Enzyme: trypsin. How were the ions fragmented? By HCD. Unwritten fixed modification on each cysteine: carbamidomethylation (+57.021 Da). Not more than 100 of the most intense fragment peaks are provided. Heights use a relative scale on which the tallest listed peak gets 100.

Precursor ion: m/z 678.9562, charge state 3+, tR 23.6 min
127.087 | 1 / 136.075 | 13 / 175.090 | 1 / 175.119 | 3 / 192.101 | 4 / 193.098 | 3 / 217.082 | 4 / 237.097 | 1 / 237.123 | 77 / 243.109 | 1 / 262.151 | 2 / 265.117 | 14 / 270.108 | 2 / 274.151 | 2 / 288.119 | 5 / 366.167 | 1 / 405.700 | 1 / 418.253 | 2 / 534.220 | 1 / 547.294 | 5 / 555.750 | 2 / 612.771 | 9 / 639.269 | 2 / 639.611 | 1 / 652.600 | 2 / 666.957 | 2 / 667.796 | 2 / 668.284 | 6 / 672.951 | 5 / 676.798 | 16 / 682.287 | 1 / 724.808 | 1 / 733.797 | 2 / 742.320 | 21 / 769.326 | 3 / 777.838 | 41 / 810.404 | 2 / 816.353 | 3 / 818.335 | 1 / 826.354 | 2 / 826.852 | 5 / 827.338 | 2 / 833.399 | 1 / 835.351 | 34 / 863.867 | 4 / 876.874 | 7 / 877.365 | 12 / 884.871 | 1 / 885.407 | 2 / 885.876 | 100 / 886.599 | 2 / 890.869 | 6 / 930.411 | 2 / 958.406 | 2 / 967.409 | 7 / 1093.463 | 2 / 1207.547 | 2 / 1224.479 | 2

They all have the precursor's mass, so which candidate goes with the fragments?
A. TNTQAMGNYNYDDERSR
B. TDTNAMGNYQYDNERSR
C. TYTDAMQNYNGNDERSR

C: TYTDAMQNYNGNDERSR. Match counts for b and y ions: 7 for A, 7 for B and 15 for C.

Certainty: firm
Peak annotations: 885.88 (y15^2+), 237.12 (a2), 777.84 (y13^2+), 835.35 (y14^2+), 742.32 (y12^2+), 676.80 (y11^2+), 265.12 (b2), 136.08 (imm Y), 877.37 (y15-NH3^2+), 612.77 (y10^2+), 967.41 (y16^2+), 876.87 (y15-H2O^2+), 668.28 (y11-NH3^2+), 547.29 (y4), 672.95 (p-H2O^3+), 288.12 (internal TDA), 217.08 (internal TD), 769.33 (y13-NH3^2+), 175.12 (y1), 816.35 (y7-NH3), 667.80 (y11-H2O^2+), 1093.46 (y9-NH3), 274.15 (y4^2+), 958.41 (y16-H2O^2+), 262.15 (y2), 418.25 (y3), 555.75 (y9^2+), 826.35 (y14-H2O^2+), 270.11 (internal TDA-H2O), 243.11 (internal QN), 534.22 (b5-H2O), 366.17 (b3)